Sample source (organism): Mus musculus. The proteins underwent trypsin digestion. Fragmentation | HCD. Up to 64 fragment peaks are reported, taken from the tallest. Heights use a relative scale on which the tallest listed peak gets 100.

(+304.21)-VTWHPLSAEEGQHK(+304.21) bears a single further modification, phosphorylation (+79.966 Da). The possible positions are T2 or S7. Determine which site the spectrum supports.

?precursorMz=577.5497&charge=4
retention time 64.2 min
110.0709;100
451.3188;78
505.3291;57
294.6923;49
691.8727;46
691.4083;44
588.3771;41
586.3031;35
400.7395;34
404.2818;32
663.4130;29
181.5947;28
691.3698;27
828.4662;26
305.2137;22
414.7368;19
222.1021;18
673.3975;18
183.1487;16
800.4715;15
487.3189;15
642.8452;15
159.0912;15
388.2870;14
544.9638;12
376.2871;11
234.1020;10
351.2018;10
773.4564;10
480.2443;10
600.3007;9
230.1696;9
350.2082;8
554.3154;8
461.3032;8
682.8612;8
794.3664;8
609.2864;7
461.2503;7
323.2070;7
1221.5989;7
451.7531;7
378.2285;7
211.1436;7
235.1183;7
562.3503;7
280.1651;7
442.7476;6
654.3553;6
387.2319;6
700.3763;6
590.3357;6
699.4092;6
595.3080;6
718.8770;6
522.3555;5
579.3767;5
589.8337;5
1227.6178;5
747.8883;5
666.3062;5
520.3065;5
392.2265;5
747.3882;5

The signal assigned to b2 at 505.3291, b3 at 691.4083 and b4 at 828.4662 is compatible with S7 and not with T2. It sits on S7: (+304.21)-VTWHPLS(+79.97)AEEGQHK(+304.21).

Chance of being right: 99%
Annotation: y1 451.3188; y2 588.3771; y2++ 294.6923; y4 773.4564; y4++ 387.2319; y5++ 451.7531; b1 404.2818; b2 505.3291; b3 691.4083; b4 828.4662; b4++ 414.7368; y3-NH3 699.4092; y3-NH3++ 350.2082; y5-H2O++ 442.7476; y8-H3PO4++ 586.3031; y9-H3PO4++ 642.8452; y10-H3PO4++ 691.3698; b2-H2O 487.3189; b3-H2O 673.3975; b7-H3PO4++ 554.3154; b8-H3PO4++ 589.8337; b9-H3PO4++ 654.3553; b10-H3PO4++ 718.8770; b11-H3PO4++ 747.3882; a1 376.2871; a3 663.4130; a4 800.4715; PL-CO internal 183.1487; PL internal 211.1436; HP internal 235.1183; immonium H 110.0709; immonium W 159.0912; tag ion 305.2137; b8-H3PO4++ isotope 590.3357; y10-H3PO4++ isotope 691.8727; b11-H3PO4++ isotope 747.8883